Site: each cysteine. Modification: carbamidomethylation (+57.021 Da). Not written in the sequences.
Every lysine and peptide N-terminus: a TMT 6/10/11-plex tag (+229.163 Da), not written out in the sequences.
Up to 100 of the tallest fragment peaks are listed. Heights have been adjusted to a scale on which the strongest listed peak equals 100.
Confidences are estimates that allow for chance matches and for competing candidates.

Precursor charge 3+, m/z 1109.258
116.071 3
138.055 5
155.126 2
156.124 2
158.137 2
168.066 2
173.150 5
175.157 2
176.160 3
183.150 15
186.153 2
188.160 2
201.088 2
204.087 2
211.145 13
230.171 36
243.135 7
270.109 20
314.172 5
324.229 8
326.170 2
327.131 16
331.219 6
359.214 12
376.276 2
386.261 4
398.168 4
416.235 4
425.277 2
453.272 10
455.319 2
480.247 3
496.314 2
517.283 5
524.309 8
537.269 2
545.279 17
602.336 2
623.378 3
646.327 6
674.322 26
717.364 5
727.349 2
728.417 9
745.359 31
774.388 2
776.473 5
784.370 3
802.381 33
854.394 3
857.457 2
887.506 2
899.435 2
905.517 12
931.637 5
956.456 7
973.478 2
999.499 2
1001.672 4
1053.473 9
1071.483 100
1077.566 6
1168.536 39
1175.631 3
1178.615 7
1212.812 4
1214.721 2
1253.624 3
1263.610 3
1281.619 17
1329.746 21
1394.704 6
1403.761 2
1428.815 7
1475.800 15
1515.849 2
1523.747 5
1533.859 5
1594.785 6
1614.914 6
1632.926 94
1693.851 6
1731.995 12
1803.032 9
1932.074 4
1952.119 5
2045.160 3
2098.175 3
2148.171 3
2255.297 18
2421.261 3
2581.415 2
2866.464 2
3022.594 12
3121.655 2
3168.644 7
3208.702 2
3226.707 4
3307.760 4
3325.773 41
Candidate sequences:
* EGEEAGPGDPLLEAVPKTGDEKDVSV: confident, 99%
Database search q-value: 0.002
Organism: Homo sapiens
Precursor neutral mass: 3324.752 Da
Explained peaks:
183.150 → internal PL-28
201.088 → internal EA
211.145 → internal PL
230.171 → intact tag
243.135 → internal LE
270.109 → internal PGD
314.172 → internal LEA
324.229 → internal PLL
326.170 → internal DPL
327.131 → internal GPGD
331.219 → a1
359.214 → b1
416.235 → b2
453.272 → internal PLLE
455.319 → internal PK
480.247 → internal PGDPL
517.283 → a3
524.309 → internal PLLEA
545.279 → b3
602.336 → internal DEK
623.378 → internal PLLEAV
646.327 → a4
674.322 → b4
717.364 → a5
727.349 → b5-18
728.417 → internal PKTGD
745.359 → b5
774.388 → a6
776.473 → y5
784.370 → b6-18
802.381 → b6
857.457 → internal PKTGDE
887.506 → y6-18
899.435 → b7
905.517 → y6
956.456 → b8
1053.473 → b9-18
1071.483 → b9
1077.566 → y8
1168.536 → b10
1178.615 → y9
1253.624 → a11
1263.610 → b11-18
1281.619 → b11
1394.704 → b12
1523.747 → b13
1594.785 → b14
1614.914 → y11-18
1632.926 → y11
1693.851 → b15
1731.995 → y12
1803.032 → y13
1932.074 → y14
2045.160 → y15
2148.171 → b17
2255.297 → y17
2421.261 → b20
2581.415 → y21
3022.594 → b23
3121.655 → b24
3208.702 → b25
3325.773 → p

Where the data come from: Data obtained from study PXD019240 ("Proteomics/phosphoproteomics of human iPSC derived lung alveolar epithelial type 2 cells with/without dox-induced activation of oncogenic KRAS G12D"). Material from Homo sapiens was analysed. The sample: strain: iPSC line with NKX2-1 GFP and SFTPC tdTomato reporters; material: iPSC-derived alveolar epithelial type 2 cells; genotype: doxycycline-inducible KRAS G12D in AAVS1; extract: whole proteome; tmt mix: doxycycline vs vehicle. The digesting enzyme was trypsin. Instrument used: Q Exactive HF-X. These are deconvoluted peaks, so an ion of higher charge, the precursor included, can appear at its 1+ m/z.